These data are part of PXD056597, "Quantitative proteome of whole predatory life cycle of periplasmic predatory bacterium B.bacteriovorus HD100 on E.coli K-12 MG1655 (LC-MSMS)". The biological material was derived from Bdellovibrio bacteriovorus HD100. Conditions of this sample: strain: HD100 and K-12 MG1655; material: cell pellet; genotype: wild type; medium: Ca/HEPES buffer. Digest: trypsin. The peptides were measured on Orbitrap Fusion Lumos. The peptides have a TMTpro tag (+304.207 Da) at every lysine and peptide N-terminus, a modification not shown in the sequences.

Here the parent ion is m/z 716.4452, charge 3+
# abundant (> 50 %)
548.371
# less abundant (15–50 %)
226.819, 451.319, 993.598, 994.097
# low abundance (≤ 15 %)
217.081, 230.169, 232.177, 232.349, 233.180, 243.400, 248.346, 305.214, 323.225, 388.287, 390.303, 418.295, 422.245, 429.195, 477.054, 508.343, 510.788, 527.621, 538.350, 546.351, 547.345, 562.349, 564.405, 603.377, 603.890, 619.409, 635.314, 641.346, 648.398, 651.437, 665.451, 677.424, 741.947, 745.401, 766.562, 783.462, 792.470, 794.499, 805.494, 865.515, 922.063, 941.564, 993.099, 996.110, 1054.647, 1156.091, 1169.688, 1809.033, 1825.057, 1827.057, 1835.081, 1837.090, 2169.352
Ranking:
1) IQKDLFETLK (confidence 0.99)
PTMs: only the fixed ones
Precursor error: -2.1 ppm
Backbone bonds with an ion: 9 of 9
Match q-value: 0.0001
Source protein: Uncharacterized protein (Bd2223, Q6ML03)
Location: 13-22
Observed mass: 2146.314 Da
Explained peaks:
mz,ion
451.319,y1
547.345,b4^2
305.214,tag ion
418.295,b1
603.890,b5^2
665.451,y3
564.405,y2
941.564,y5
741.947,b7^2
794.499,y4
1054.647,y6
792.470,b8^2
677.424,b6^2
783.462,b8-H2O^2
1169.688,y7
865.515,y9^2
546.351,b2
390.303,a1
538.350,b4-H2O^2